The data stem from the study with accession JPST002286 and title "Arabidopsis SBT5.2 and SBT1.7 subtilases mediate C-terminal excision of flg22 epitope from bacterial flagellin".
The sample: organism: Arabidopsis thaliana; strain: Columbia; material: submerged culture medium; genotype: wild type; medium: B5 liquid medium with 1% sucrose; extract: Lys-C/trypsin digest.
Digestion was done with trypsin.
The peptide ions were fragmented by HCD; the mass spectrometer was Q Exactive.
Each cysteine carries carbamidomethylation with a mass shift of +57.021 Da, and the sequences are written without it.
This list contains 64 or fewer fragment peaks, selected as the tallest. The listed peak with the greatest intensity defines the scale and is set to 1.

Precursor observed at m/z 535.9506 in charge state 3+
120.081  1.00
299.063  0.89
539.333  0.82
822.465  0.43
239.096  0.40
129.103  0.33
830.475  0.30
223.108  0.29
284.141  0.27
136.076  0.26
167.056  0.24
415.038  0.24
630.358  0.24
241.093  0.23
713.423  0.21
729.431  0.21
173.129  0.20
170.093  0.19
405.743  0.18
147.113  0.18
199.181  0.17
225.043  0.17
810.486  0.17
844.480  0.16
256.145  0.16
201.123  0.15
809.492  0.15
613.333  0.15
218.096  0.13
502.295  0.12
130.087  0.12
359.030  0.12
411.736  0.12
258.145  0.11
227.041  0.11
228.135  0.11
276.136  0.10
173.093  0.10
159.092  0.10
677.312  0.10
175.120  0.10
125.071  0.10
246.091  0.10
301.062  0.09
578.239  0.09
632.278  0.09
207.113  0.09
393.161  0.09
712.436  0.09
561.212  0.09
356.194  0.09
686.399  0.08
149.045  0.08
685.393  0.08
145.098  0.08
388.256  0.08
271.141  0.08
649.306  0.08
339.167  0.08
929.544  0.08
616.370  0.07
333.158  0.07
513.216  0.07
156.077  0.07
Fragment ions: 120.081 [imm(F)] | 129.103 [y1-H2O] | 130.087 [y1-NH3] | 147.113 [y1] | 218.096 [a2] | 246.091 [b2] | 258.145 [y2-NH3] | 333.158 [internal FQG] | 356.194 [internal QNL] | 388.256 [y3] | 393.161 [b3] | 502.295 [y4] | 561.212 [b5-NH3] | 578.239 [b5] | 613.333 [y5-NH3] | 630.358 [y5] | 677.312 [b6] | 729.431 [y6] | 830.475 [y7] | 929.544 [y8]
Assignment: NMFQGVVTVQNLQK (very strong)
Modifications: none | Error: -2.8 ppm | Matched intensity: 31% | Order not shown by the fragments: N1-M2, Q4-G5, L12-Q13